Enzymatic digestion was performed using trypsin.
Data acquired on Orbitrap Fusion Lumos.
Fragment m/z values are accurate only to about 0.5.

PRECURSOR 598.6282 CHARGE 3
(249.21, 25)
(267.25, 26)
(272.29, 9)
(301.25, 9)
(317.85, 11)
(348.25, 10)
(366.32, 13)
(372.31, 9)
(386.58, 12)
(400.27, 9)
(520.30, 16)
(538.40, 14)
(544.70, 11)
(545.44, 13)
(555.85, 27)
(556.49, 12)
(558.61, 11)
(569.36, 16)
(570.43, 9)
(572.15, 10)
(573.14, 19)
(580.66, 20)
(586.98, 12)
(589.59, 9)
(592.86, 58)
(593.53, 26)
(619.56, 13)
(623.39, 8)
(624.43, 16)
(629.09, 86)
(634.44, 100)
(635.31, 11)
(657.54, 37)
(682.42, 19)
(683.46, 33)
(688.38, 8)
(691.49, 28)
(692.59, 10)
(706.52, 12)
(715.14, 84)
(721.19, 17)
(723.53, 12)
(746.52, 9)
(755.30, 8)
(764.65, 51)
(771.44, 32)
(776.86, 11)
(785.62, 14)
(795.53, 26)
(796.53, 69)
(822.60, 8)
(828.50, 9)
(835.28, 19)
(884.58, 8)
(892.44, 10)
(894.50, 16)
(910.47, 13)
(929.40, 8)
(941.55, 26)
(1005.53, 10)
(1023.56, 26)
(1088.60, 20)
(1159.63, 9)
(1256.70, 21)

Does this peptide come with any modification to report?
Yes, the peptide is modified: carbamidomethylation on D4.

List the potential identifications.
EHVD[+57.0215]PAFGLHPYQAR, probability 0.90

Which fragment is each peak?
mz,ion
267.25,b2
317.85,y5++
348.25,b3-H2O
366.32,b3
520.30,b4-H2O or y4-NH3
538.40,b4
580.66,y10++ or b10++
592.86,precursor-H2O+++
629.09,y11++
634.44,y5
688.38,b6-H2O
715.14,y12++
764.65,y13++
771.44,y6
884.58,y7
892.44,b8-H2O
910.47,b8
941.55,y8
1005.53,b9-H2O
1023.56,b9
1088.60,y9
1159.63,y10
1256.70,y11

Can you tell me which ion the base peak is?
Ion y5 is the peak at m/z 634.44: the last 5 residues (PYQAR), charge 1+.